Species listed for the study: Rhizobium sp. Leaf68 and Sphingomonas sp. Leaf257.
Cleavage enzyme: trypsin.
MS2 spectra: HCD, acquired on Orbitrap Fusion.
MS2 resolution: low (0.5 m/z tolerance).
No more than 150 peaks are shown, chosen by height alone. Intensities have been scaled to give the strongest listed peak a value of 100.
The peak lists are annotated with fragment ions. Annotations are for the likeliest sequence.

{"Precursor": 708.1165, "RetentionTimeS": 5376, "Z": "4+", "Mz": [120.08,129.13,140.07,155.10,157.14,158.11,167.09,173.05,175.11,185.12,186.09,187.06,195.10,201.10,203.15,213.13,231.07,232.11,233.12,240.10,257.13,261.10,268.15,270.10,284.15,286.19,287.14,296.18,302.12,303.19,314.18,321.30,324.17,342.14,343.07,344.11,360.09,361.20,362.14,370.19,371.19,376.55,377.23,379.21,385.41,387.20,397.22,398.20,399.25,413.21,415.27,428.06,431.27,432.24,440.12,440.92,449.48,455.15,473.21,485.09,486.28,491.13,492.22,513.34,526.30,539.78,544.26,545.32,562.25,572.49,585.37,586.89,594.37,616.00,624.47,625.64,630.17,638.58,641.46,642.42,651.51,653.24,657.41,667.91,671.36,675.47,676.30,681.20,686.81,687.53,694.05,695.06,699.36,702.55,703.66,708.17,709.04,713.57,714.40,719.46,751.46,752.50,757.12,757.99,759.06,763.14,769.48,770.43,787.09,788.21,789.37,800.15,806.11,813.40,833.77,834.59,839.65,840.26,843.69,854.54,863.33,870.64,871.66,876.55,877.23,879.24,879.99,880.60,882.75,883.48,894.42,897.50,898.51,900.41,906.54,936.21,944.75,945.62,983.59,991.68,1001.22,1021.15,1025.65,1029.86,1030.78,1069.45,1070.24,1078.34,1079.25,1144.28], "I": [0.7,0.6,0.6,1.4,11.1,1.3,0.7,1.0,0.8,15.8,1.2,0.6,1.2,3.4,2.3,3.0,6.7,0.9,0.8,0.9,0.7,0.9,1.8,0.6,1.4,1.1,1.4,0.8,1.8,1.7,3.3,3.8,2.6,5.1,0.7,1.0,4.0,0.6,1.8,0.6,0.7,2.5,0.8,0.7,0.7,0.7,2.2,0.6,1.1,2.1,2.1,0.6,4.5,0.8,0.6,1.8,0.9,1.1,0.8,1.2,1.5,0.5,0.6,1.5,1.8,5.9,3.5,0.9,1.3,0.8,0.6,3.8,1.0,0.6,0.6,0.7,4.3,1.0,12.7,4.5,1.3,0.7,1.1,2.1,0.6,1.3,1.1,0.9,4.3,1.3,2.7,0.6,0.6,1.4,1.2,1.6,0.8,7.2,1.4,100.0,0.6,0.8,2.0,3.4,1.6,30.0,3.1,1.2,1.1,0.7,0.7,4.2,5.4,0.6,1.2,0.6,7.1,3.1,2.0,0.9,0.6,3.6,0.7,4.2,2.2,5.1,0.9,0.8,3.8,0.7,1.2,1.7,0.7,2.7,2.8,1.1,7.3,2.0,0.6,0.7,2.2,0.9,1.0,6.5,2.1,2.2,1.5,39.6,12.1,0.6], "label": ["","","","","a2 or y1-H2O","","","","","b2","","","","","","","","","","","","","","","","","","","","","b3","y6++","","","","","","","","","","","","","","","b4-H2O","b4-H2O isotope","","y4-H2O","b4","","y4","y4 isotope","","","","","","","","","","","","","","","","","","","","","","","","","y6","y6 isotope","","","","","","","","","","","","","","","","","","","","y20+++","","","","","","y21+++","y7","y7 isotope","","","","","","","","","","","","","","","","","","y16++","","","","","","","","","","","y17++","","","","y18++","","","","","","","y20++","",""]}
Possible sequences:
#1 IAETEMPGLMALRDEFGAQQPLKGAR [99%]
Modifications: none
Error: +2.0 ppm
Matched intensity: 52%